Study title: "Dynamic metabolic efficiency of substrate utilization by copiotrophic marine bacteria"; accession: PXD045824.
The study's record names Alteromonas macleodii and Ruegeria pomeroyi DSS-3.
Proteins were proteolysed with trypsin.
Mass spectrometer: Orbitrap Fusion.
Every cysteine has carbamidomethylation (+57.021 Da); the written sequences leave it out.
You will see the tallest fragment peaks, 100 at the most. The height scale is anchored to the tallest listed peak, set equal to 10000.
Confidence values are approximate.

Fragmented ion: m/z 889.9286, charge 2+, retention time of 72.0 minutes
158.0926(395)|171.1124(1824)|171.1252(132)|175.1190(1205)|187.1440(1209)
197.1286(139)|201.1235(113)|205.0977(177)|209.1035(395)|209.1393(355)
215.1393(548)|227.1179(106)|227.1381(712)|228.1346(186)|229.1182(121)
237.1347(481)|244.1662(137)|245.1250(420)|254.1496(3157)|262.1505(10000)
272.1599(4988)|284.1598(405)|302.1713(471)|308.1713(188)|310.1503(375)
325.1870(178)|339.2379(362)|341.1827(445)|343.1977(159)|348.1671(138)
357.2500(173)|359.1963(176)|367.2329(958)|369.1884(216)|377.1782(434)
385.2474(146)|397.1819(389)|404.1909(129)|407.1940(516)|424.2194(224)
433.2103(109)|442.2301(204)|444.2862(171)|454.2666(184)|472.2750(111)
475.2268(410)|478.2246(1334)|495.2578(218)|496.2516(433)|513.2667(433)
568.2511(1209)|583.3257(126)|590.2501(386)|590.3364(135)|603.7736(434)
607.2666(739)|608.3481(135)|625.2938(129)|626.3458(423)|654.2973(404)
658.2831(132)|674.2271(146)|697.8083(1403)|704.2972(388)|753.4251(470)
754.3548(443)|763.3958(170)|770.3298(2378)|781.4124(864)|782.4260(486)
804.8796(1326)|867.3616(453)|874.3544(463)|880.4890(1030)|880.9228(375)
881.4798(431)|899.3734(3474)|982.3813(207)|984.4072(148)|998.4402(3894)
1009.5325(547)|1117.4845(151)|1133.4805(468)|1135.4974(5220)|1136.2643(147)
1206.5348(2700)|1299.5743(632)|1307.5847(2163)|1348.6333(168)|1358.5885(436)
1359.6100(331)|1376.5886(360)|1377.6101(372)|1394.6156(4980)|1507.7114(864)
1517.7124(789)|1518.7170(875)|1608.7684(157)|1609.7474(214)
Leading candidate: GITISTAHVEYETDSR
Estimated probability: 99%
Mods: none; Theoretical neutral mass: 1777.8483 Da; Intensity explained: 84%; Backbone bonds with an ion: 14 of 15; Protein: Elongation factor Tu (tuf1, Q5LMR5); Protein positions: 55-70; Precursor neutral mass: 1777.843 Da
Fragment ions: {"y1-NH3": 158.0926, "b2": 171.1124, "y1": 175.1190, "internal-IT-CO": 187.1440, "internal-IT-H2O": 197.1286, "internal-IS": 201.1235, "internal-AH": 209.1035, "internal-HV-CO": 209.1393, "internal-IT": 215.1393, "internal-VE": 229.1182, "internal-HV": 237.1347, "a3": 244.1662, "y2-NH3": 245.1250, "b3-H2O": 254.1496, "y2": 262.1505, "b3": 272.1599, "internal-TIS-H2O": 284.1598, "internal-TIS": 302.1713, "internal-AHV": 308.1713, "internal-TAH": 310.1503, "a4": 357.2500, "b4-H2O": 367.2329, "y3": 377.1782, "b4": 385.2474, "internal-STAH": 397.1819, "b5-H2O": 454.2666, "b5": 472.2750, "y4": 478.2246, "y9(2+)": 568.2511, "y10(2+)": 603.7736, "y5": 607.2666, "b7-H2O": 626.3458, "y11(2+)": 654.2973, "y12(2+)": 697.8083, "a8": 753.4251, "y13(2+)": 754.3548, "y6": 770.3298, "b8": 781.4124, "y14(2+)": 804.8796, "b9": 880.4890, "p-H2O(2+)": 880.9228, "y7": 899.3734, "y8": 998.4402, "b10": 1009.5325, "y9-H2O": 1117.4845, "y9": 1135.4974, "y10": 1206.5348, "y11": 1307.5847, "y12": 1394.6156, "y13": 1507.7114, "b14": 1517.7124, "b14 13C": 1518.7170}